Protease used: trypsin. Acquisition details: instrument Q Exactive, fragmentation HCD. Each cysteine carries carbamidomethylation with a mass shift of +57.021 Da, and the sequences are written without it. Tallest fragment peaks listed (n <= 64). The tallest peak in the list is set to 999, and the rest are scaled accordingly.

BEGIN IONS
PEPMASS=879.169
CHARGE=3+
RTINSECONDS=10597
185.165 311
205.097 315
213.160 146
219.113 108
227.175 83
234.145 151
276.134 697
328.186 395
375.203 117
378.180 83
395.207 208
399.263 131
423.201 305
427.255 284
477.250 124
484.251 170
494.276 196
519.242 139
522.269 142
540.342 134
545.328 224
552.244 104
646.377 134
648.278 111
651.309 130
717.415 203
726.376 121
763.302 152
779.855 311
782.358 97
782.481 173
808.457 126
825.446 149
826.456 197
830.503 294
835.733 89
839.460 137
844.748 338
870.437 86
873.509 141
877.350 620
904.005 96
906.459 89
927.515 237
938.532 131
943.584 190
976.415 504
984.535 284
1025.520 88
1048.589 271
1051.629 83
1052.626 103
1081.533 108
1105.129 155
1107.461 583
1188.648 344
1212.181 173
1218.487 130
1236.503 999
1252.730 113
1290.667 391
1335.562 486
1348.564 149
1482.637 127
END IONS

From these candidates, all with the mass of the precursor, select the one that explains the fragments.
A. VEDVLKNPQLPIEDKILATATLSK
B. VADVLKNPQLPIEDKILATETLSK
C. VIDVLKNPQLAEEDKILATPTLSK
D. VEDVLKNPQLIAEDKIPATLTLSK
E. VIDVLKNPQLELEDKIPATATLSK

C
Series b and y, matched ions: 1 for A, 2 for B, 16 for C, 3 for D and 11 for E.

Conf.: 0.99
Assigned peaks: 185.165 a_2; 213.160 b_2; 234.145 y_2; 328.186 b_3; 399.263 a_4; 427.255 b_4; 540.342 b_5; 545.328 y_5; 646.377 y_6; 717.415 y_7; 782.481 b_7; 808.457 y_22(3+); 830.503 y_8; 927.515 y_17(2+); 943.584 y_9; 984.535 y_18(2+); 1048.589 y_19(2+); 1105.129 y_20(2+); 1212.181 y_22(2+)
Probable co-eluting peptide: GFAFVEMVNDEDEQK/2 at m/z 879.39, with 205.097 b_2; 276.134 b_3; 423.201 b_4; 519.242 y_4; 522.269 b_5; 782.358 b_7; 877.350 y_7; 1107.461 y_9; 1236.503 y_10; 1482.637 y_12